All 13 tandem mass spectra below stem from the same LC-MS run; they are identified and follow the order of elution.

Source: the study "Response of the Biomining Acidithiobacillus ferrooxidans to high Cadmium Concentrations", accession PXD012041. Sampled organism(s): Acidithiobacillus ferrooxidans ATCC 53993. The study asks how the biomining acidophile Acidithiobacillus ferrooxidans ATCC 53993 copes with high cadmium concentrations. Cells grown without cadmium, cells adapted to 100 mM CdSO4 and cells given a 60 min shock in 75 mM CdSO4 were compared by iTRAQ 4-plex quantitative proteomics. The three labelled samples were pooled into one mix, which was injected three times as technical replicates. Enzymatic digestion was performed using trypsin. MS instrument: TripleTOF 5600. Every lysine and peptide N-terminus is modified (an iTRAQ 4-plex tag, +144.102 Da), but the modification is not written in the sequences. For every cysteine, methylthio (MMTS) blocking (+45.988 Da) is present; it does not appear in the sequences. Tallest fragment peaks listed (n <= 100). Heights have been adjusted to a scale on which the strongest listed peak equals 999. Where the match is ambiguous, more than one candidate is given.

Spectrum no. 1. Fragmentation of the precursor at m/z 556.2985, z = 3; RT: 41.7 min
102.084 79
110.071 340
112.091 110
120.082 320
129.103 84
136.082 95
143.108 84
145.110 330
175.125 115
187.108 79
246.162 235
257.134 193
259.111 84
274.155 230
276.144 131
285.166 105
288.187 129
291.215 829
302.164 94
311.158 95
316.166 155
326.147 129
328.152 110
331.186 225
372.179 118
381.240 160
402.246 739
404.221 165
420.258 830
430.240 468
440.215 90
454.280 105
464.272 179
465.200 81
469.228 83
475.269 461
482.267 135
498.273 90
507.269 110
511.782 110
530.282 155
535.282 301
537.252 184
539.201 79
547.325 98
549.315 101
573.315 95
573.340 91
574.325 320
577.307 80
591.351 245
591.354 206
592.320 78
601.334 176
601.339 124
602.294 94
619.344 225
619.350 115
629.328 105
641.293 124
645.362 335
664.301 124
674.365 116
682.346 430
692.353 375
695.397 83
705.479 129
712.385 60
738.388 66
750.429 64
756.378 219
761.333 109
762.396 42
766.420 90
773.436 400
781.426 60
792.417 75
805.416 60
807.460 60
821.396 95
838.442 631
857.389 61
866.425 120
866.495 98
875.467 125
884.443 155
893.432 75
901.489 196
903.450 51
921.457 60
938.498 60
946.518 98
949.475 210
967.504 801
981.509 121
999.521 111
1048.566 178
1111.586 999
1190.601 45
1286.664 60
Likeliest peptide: VHTHFQQAVAATGR - 99%
Modified residues: only the fixed ones
Chemical formula: C70[13C]3H115N24[15N]O20
Calculated mass: 1665.8821 Da
Protein's organism: Acidithiobacillus ferrooxidans
Neutral mass: 1665.874 Da
Stretches of unproven order: V1-H2, T3-H4, A11-R14
Assignments: 404.221: y4, 475.269: y5, 574.325: y6, 645.362: y7, 773.436: y8, 901.489: y9, 1048.566: y10, 1286.664: y12, 381.240: b2, 619.344: b4, 766.420: b5, 316.166: y3-NH3, 884.443: y9-NH3, 464.272: b3-H2O, 601.334: b4-H2O, 738.388: b13-NH3(2+), 591.351: a4, 110.071: imm. H, 120.082: imm. F, 145.110: tag ion

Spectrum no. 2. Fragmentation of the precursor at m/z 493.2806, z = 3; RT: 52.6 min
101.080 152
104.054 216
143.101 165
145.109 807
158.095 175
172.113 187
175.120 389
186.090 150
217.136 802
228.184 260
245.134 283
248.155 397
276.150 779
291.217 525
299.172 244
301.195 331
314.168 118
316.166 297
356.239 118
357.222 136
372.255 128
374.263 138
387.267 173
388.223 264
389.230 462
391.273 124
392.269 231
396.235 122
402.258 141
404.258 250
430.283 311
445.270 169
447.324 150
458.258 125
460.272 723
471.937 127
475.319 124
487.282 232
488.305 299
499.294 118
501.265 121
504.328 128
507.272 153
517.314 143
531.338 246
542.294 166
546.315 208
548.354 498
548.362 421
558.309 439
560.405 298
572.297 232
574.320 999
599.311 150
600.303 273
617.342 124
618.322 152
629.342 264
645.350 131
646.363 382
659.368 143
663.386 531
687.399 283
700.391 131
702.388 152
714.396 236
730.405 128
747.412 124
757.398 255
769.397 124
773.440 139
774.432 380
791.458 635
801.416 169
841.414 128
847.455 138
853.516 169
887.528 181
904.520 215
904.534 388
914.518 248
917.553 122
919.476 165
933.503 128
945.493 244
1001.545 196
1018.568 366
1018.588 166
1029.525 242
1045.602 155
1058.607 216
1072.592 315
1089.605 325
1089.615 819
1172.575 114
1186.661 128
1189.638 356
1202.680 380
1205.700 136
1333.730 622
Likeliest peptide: MIANLQDTKR - 99%
Modified residues: only the fixed ones
Chemical formula: C57[13C]6H112N18[15N]2O18S
Calculated mass: 1476.8326 Da
Protein's organism: Acidithiobacillus ferrooxidans
Neutral mass: 1476.820 Da
Stretches of unproven order: none
Assignments: 175.120: y1, 447.324: y2, 548.362: y3, 663.386: y4, 791.458: y5, 396.235: y5(2+), 904.534: y6, 1018.568: y7, 1089.615: y8, 1202.680: y9, 276.150: b1, 389.230: b2, 460.272: b3, 574.320: b4, 687.399: b5, 158.095: y1-NH3, 430.283: y2-NH3, 531.338: y3-NH3, 646.363: y4-NH3, 773.440: y5-H2O, 774.432: y5-NH3, 1001.545: y7-NH3, 1072.592: y8-NH3, 248.155: a1, 487.282: p-H2O(3+), 299.172: internal IAN, 617.342: internal QDTK, 104.054: imm. M, 145.109: tag ion

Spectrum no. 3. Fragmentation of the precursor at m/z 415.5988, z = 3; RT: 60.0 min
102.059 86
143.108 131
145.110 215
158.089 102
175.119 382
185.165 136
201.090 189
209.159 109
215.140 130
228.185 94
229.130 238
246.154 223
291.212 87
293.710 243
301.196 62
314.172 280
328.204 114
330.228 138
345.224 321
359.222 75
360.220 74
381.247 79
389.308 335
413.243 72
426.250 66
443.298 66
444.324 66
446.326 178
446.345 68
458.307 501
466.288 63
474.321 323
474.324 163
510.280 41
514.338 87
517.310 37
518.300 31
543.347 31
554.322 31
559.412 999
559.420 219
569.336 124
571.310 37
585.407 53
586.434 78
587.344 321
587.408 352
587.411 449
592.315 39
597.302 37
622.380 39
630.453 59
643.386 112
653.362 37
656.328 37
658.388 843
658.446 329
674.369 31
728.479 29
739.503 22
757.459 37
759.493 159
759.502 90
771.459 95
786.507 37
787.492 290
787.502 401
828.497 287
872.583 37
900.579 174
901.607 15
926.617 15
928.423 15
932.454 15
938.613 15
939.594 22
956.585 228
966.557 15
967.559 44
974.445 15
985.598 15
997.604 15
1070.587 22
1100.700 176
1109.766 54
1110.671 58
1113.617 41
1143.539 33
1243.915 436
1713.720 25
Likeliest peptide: KGIAELVAR - 99%
Modified residues: only the fixed ones
Chemical formula: C50[13C]6H101N15[15N]2O14
Calculated mass: 1243.7856 Da
Protein's organism: Acidithiobacillus ferrooxidans
Neutral mass: 1243.775 Da
Stretches of unproven order: none
Assignments: 175.119: y1, 246.154: y2, 345.224: y3, 458.307: y4, 587.344: y5, 658.388: y6, 771.459: y7, 828.497: y8, 209.159: b1(2+), 474.324: b2, 587.411: b3, 658.446: b4, 787.492: b5, 900.579: b6, 158.089: y1-NH3, 229.130: y2-NH3, 328.204: y3-NH3, 569.336: y5-H2O, 389.308: a1, 446.326: a2, 559.420: a3, 630.453: a4, 759.493: a5, 872.583: a6, 314.172: internal IAE, 145.110: tag ion

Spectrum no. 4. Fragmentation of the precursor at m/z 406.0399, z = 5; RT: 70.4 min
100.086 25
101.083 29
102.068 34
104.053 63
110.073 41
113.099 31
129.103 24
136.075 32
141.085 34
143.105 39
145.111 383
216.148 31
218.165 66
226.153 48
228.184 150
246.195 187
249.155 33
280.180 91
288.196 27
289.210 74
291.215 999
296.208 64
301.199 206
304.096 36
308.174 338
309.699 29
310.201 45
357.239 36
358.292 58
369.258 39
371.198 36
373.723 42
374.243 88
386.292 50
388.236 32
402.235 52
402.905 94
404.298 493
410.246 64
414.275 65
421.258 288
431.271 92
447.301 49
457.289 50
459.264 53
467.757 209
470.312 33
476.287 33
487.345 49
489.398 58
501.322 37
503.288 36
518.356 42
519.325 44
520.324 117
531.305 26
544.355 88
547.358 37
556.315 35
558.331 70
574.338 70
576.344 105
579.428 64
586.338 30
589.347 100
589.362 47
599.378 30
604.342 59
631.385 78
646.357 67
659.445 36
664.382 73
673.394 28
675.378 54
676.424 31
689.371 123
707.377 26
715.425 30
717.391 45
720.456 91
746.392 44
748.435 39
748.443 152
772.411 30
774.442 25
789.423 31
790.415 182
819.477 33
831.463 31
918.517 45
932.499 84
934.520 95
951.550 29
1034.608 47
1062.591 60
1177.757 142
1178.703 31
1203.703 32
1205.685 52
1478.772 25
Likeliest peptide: TKTEADKIMGDLK - 99%
Modified residues: only the fixed ones
Chemical formula: C77[13C]12H156N20[15N]4O26S
Calculated mass: 2025.1627 Da
Protein's organism: Acidithiobacillus ferrooxidans
Neutral mass: 2025.163 Da
Stretches of unproven order: T1-K2
Assignments: 291.215: y1, 404.298: y2, 519.325: y3, 576.344: y4, 707.377: y5, 604.342: y8(2+), 518.356: b2, 310.201: b3(2+), 748.443: b4, 819.477: b5, 410.246: b5(2+), 934.520: b6, 467.757: b6(2+), 402.905: b7(3+), 503.288: b10(3+), 558.331: y4-H2O, 689.371: y5-H2O, 746.392: y11-NH3(2+), 501.322: b2-NH3, 301.199: b3-H2O(2+), 218.165: a1, 304.096: internal MGD, 459.264: internal ADK, 104.053: imm. M

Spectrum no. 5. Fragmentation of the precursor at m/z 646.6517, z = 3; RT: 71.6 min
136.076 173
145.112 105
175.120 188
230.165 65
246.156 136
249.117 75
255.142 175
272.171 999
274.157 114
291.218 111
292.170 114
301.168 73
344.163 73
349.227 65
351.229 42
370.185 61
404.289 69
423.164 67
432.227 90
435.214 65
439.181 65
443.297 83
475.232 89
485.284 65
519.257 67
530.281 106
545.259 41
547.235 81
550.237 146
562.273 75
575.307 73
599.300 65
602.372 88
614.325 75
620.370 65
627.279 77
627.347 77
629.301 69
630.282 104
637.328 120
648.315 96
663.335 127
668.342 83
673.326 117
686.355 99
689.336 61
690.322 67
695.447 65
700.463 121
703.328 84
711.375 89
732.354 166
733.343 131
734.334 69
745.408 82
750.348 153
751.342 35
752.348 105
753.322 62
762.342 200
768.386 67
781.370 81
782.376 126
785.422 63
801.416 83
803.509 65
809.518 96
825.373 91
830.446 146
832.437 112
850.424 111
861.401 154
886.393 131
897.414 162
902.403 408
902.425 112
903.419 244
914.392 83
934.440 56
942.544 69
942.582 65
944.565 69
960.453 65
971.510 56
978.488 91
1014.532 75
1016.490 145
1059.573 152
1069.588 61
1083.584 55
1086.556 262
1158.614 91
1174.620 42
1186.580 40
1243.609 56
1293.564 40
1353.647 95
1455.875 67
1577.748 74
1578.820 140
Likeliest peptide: SM[Oxidation]NGLSVEVVNTDAEGR - 99%
Modified residues: oxidation on M2
Chemical formula: C75[13C]3H132N23[15N]O31S
Calculated mass: 1936.9282 Da
Protein's organism: Acidithiobacillus ferrooxidans
Neutral mass: 1936.933 Da
Stretches of unproven order: S1-G4, E8-V9, N11-T12, E15-G16
Assignments: 175.120: y1, 432.227: y4, 547.235: y5, 762.342: y7, 861.401: y8, 545.259: y10(2+), 550.237: b4, 663.335: b5, 750.348: b6, 1577.748: b14, 344.163: y3-NH3, 630.282: y6-H2O, 629.301: y12-H2O(2+), 686.355: y13-NH3(2+), 732.354: b6-H2O, 733.343: b6-NH3, 785.422: b7-CH4SO, 960.453: b8-H2O, 1158.614: b10-H2O

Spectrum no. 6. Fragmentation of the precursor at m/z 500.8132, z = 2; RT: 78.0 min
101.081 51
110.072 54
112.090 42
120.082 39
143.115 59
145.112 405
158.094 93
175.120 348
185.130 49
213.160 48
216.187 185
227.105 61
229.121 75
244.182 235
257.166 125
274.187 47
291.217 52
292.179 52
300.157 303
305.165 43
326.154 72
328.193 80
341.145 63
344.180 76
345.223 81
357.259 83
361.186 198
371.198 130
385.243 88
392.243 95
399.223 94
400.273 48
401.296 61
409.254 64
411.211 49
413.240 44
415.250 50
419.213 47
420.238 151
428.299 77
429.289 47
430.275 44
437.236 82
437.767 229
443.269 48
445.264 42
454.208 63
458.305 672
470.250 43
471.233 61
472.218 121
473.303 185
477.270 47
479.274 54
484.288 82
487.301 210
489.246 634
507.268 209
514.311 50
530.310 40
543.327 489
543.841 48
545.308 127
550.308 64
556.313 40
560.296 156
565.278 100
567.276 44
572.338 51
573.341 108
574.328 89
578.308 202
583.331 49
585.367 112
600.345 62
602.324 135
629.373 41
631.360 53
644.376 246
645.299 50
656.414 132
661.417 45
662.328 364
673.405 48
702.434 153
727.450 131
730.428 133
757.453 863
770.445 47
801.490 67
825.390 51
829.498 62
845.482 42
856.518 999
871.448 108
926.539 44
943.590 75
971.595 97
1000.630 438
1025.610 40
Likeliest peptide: VLADIAVR - 99%
Modified residues: only the fixed ones
Chemical formula: C42[13C]3H81N12[15N]O12
Calculated mass: 999.6199 Da
Protein's organism: Acidithiobacillus ferrooxidans
Neutral mass: 999.612 Da
Stretches of unproven order: none
Assignments: 175.120: y1, 274.187: y2, 345.223: y3, 458.305: y4, 573.341: y5, 644.376: y6, 757.453: y7, 244.182: b1, 357.259: b2, 428.299: b3, 543.327: b4, 656.414: b5, 727.450: b6, 158.094: y1-NH3, 328.193: y3-NH3, 556.313: y5-NH3, 216.187: a1, 1000.630: p, 300.157: internal LAD, 399.223: internal DIAV, 413.240: internal LADI

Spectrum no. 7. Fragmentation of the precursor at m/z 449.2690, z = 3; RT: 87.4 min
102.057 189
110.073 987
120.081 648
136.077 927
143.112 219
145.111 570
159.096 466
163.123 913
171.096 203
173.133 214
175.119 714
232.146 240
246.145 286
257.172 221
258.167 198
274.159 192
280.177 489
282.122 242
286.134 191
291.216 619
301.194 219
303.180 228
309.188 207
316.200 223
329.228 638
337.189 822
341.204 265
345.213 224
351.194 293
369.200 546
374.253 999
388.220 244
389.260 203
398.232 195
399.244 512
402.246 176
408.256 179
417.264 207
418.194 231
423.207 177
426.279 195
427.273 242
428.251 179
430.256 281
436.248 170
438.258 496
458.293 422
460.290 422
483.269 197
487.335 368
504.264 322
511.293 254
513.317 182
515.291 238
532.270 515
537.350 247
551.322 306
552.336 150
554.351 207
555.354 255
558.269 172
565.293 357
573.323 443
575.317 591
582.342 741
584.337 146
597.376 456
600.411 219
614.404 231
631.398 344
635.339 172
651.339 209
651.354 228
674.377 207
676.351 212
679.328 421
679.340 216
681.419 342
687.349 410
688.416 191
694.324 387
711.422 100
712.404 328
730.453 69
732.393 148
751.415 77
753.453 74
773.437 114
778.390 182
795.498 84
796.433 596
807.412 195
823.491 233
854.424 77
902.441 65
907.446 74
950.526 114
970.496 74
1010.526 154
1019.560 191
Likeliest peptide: LAPM[Oxidation]VVDVSVR - 90%
Modified residues: oxidation on M4
Chemical formula: C56[13C]3H104N15[15N]O17S
Calculated mass: 1344.7557 Da
Protein's organism: Acidithiobacillus ferrooxidans
Neutral mass: 1344.785 Da
Stretches of unproven order: L1-A2, V8-V10
Assignments: 175.119: y1, 460.290: y4, 575.317: y5, 674.377: y6, 773.437: y7, 329.228: b2, 426.279: b3, 573.323: b4, 753.453: b6-H2O

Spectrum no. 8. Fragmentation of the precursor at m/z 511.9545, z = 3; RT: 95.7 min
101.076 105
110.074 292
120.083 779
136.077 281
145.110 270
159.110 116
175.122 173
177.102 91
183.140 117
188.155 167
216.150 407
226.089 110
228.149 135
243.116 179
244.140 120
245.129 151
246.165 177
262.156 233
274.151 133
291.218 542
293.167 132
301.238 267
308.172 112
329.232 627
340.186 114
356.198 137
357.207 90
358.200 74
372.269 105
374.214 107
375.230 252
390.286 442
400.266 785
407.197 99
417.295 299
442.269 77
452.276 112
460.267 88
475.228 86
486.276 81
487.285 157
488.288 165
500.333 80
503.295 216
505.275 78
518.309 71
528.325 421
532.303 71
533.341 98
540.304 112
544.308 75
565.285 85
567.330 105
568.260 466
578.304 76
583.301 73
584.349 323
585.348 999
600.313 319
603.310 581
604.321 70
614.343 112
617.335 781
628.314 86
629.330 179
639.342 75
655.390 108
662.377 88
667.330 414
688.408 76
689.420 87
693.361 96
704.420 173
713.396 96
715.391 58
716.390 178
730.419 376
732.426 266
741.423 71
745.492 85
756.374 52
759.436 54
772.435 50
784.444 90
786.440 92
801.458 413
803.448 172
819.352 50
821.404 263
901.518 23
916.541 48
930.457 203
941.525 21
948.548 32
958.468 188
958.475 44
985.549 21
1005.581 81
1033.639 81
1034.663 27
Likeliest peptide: ETLDIYAPIAQR - 90%
Modified residues: only the fixed ones
Chemical formula: C66[13C]3H112N17[15N]O21
Calculated mass: 1532.8320 Da
Neutral mass: 1532.842 Da
Stretches of unproven order: T2-L3, P8-I9, A10-Q11
Assignments: 175.122: y1, 374.214: y3, 584.349: y5, 655.390: y6, 274.151: b1, 488.288: b3, 603.310: b4, 716.390: b5, 567.330: y5-NH3, 136.077: imm. Y, 145.110: tag ion

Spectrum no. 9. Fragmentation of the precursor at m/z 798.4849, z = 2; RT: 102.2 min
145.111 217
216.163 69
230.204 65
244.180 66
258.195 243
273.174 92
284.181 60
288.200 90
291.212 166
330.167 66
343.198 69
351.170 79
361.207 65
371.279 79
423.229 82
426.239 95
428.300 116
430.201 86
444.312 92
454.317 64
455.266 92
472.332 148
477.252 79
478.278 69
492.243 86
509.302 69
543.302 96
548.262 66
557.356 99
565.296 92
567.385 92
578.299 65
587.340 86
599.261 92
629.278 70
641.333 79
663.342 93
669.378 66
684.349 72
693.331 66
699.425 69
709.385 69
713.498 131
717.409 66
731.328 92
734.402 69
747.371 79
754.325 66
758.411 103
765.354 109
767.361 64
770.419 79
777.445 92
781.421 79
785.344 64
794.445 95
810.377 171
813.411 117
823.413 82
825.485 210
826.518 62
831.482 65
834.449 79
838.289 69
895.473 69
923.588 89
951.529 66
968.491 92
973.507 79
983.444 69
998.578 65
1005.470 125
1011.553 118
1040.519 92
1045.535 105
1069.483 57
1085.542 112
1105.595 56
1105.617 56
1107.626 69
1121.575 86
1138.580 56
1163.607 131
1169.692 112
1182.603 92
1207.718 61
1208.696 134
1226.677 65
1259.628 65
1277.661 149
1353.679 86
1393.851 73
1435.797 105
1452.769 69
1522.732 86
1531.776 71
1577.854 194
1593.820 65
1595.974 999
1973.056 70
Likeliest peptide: IITIQINPDRIR - 90%
Modified residues: only the fixed ones
Chemical formula: C68[13C]3H126N21[15N]O19
Calculated mass: 1594.9641 Da
Protein's organism: Acidithiobacillus ferrooxidans
Neutral mass: 1594.955 Da
Stretches of unproven order: Q5-I6, N7-D9, I11-R12
Assignments: 288.200: y2, 444.312: y3, 770.419: y6, 1011.553: y8, 258.195: b1, 371.279: b2, 472.332: b3, 1107.626: y9-NH3, 1208.696: y10-NH3, 454.317: b3-H2O, 1595.974: p, 145.111: tag ion

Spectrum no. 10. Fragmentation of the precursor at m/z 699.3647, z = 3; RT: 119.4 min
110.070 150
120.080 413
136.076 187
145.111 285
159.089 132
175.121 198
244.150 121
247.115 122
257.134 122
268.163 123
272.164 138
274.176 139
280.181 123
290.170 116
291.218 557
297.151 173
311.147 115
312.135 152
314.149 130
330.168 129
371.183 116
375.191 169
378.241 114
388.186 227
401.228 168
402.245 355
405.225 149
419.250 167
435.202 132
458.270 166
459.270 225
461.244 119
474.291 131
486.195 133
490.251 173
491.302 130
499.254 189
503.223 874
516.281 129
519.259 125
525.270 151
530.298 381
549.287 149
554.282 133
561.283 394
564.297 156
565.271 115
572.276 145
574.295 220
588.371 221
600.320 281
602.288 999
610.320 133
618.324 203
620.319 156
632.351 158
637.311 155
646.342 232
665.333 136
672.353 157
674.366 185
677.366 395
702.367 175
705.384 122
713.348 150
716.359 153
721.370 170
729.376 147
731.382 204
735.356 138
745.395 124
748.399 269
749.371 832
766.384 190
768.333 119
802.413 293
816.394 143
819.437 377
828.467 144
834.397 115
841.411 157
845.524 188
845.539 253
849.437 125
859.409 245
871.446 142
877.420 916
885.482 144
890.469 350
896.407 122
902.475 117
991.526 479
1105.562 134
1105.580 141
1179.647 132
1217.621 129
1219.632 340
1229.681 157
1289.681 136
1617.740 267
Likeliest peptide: QDDVFQPMTAAAFAGQVR - 90%
Modified residues: only the fixed ones
Chemical formula: C89[13C]3H142N25[15N]O28S
Calculated mass: 2095.0279 Da
Protein's organism: Acidithiobacillus ferrooxidans
Neutral mass: 2095.072 Da
Stretches of unproven order: Q1-D3, P7-M8, Q16-V17
Assignments: 175.121: y1, 402.245: y3, 459.270: y4, 530.298: y5, 677.366: y6, 748.399: y7, 819.437: y8, 890.469: y9, 991.526: y10, 1219.632: y12, 610.320: y12(2+), 503.223: b3, 602.288: b4, 749.371: b5, 877.420: b6, 731.382: y7-NH3, 802.413: y8-NH3, 1105.562: y11-NH3, 665.333: y13-H2O(2+), 486.195: b3-NH3, 859.409: b6-H2O, 574.295: a4, 120.080: imm. F

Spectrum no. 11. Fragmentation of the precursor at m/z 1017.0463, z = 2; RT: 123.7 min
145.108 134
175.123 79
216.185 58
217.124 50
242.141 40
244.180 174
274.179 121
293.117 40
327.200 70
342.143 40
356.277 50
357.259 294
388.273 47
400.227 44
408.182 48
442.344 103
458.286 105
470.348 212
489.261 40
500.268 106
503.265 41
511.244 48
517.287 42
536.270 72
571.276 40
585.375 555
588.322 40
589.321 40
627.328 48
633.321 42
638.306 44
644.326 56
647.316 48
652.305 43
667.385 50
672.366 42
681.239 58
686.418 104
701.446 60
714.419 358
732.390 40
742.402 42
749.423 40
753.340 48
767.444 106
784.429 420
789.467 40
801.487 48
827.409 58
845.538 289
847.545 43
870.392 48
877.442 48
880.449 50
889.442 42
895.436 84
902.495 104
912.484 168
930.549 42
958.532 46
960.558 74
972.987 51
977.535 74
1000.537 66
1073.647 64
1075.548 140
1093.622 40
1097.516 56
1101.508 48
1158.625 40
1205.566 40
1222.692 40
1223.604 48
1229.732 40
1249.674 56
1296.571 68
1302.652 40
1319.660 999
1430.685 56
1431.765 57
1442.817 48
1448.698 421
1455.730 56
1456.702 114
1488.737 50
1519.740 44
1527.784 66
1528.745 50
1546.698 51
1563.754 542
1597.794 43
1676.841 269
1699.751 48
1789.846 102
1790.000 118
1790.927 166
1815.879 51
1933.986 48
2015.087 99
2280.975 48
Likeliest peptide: VLIDEPFYQPVANEVR - 99%
Modified residues: only the fixed ones
Chemical formula: C91[13C]3H145N22[15N]O27
Calculated mass: 2032.0751 Da
Protein's organism: Acidithiobacillus ferrooxidans
Neutral mass: 2032.078 Da
Stretches of unproven order: P6-F7, P10-R16
Assignments: 784.429: y7, 912.484: y8, 1075.548: y9, 1319.660: y11, 1448.698: y12, 1563.754: y13, 1676.841: y14, 244.180: b1, 357.259: b2, 470.348: b3, 585.375: b4, 714.419: b5, 958.532: b7, 1249.674: b9, 571.276: y5-NH3, 1302.652: y11-NH3, 1430.685: y12-H2O, 1546.698: y13-NH3, 216.185: a1, 442.344: a3, 686.418: a5, 930.549: a7, 145.108: tag ion

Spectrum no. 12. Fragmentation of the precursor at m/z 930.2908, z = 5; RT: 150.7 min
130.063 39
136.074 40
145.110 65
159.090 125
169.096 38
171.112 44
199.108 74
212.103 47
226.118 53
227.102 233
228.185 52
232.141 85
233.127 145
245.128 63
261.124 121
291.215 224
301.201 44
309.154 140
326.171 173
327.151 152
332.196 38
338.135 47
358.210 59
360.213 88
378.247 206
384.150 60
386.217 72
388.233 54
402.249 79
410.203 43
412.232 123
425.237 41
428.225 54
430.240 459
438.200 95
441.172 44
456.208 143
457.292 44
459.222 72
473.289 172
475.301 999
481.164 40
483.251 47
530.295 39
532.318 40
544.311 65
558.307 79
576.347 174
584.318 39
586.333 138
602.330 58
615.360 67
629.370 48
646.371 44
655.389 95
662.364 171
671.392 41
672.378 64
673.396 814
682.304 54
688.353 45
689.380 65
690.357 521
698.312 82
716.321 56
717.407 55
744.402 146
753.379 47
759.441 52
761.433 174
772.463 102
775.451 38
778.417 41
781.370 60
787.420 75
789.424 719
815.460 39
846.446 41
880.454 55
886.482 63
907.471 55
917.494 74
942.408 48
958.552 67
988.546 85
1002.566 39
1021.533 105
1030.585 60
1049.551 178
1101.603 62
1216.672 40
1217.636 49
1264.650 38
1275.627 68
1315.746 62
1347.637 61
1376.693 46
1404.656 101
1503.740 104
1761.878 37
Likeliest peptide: SPTPYVPYPAGTEPEVVGPNDNYAAEAKEPFIWVPTPSK - 90%
Modified residues: only the fixed ones
Chemical formula: C208[13C]9H320N47[15N]3O63
Calculated mass: 4646.3586 Da
Protein's organism: Acidithiobacillus ferrooxidans
Neutral mass: 4646.418 Da
Stretches of unproven order: P2-T3, P4-Y5, P9-A10, G11-E29, P30-I32
Assignments: 291.215: y1, 378.247: y2, 475.301: y3, 576.347: y4, 673.396: y5, 772.463: y6, 958.552: y7, 1315.746: y10, 232.141: b1, 430.240: b3, 690.357: b5, 789.424: b6, 886.482: b7, 1049.551: b8, 1217.636: b10, 457.292: y3-H2O, 655.389: y5-H2O, 412.232: b3-H2O, 301.201: a2, 402.249: a3, 662.364: a5, 761.433: a6, 169.096: internal PA, 171.112: internal PT-CO, 199.108: internal PT, 212.103: internal PN, 226.118: internal PAG, 227.102: internal EP, 233.127: internal PY-CO, 245.128: internal PF, 261.124: internal PY, 326.171: internal PEV, 358.210: internal PFI, 384.150: internal GPND, 425.237: internal PEVV, 441.172: internal PNDN, 456.208: internal PAGTE, 459.222: internal PTPY, 602.330: internal EAKE, 646.371: internal KEPF, 136.074: imm. Y, 159.090: imm. W, 145.110: tag ion

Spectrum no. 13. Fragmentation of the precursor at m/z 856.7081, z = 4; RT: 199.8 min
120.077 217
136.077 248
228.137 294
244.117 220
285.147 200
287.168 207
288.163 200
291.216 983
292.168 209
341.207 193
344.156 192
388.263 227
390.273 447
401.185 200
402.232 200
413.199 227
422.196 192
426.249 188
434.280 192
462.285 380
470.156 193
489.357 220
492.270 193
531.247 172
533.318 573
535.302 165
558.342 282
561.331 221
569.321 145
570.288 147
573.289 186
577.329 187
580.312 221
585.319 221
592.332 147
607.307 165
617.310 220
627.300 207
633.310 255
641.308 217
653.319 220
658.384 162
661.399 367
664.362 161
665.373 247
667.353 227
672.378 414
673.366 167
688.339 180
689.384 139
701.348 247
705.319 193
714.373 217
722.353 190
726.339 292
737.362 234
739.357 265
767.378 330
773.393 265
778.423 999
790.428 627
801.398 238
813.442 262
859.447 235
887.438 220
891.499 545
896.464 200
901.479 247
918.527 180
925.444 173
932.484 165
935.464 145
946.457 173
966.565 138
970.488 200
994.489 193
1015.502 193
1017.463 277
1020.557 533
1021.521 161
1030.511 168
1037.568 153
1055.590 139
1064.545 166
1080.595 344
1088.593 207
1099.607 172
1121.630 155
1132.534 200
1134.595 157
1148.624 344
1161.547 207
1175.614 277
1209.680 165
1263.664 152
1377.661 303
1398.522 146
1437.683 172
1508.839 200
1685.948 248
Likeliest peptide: FGLAMNLEQDNVGAVVLGEFSGLQEGDVVK - 90%
Modified residues: only the fixed ones
Chemical formula: C146[13C]6H243N37[15N]2O48S
Calculated mass: 3422.7635 Da
Protein's organism: Acidithiobacillus ferrooxidans
Neutral mass: 3422.803 Da
Stretches of unproven order: F1-L3, N6-L7, E8-N11, V12-S21, G22-Q24, G26-D27
Assignments: 291.216: y1, 489.357: y3, 661.399: y5, 790.428: y6, 1088.593: y9, 462.285: b3, 533.318: b4, 664.362: b5, 891.499: b7, 1377.661: b11, 901.479: y7-NH3